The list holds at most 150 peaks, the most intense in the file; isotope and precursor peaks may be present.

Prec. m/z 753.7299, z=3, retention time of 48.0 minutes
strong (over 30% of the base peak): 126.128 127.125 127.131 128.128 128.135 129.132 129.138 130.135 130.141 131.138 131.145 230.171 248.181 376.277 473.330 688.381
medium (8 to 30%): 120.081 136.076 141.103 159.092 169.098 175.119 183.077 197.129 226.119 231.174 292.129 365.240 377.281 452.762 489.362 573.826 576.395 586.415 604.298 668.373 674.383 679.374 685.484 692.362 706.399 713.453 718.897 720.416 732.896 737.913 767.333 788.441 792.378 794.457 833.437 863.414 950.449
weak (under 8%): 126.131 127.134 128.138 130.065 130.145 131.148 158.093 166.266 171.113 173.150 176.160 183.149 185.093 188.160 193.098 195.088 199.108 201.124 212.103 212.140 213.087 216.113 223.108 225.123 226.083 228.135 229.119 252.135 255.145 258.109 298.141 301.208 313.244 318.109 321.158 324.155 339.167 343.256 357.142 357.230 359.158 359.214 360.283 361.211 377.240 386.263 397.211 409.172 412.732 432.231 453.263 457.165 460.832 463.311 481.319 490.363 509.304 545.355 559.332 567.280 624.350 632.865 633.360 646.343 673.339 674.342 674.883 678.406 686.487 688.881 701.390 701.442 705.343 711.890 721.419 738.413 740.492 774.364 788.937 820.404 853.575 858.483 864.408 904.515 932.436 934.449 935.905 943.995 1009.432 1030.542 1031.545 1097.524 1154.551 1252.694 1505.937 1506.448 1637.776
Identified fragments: 120.081: F immonium, 126.128: tag reporter, 126.131: tag reporter, 127.125: tag reporter, 127.131: tag reporter, 127.134: tag reporter, 128.128: tag reporter, 128.135: tag reporter, 128.138: tag reporter, 129.132: tag reporter, 129.138: tag reporter, 130.135: tag reporter, 130.141: tag reporter, 130.145: tag reporter, 131.138: tag reporter, 131.145: tag reporter, 131.148: tag reporter, 136.076: Y immonium, 230.171: whole tag, 231.174: whole tag isotope, 292.129: SFG internal, 361.211: b1, 376.277: y1, 377.281: y1 isotope, 473.330: y2, 586.415: y3, 604.298: b3, 701.442: y4, 705.343: b4, 774.364: b5-H2O, 792.378: b5, 863.414: b6, 932.436: b7-H2O, 950.449: b7, 1097.524: b8
Call: (tmt)-MQDTSASFGYQLDLPK(tmt)
Probability: 99%
Mass error: +0.9 ppm | Explained intensity: 50% | Bonds covered: 11 of 15 | Protein match: Mitochondrial import receptor subunit TOM40 homolog (Tomm40, Q75Q40) | Precursor neutral mass: 2258.168 Da

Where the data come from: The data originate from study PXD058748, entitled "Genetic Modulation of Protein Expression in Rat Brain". The analysed material came from Rattus norvegicus. Sample details: material: whole brain. Proteolysis: trypsin. The spectra come from Orbitrap Fusion, and fragmentation was by HCD.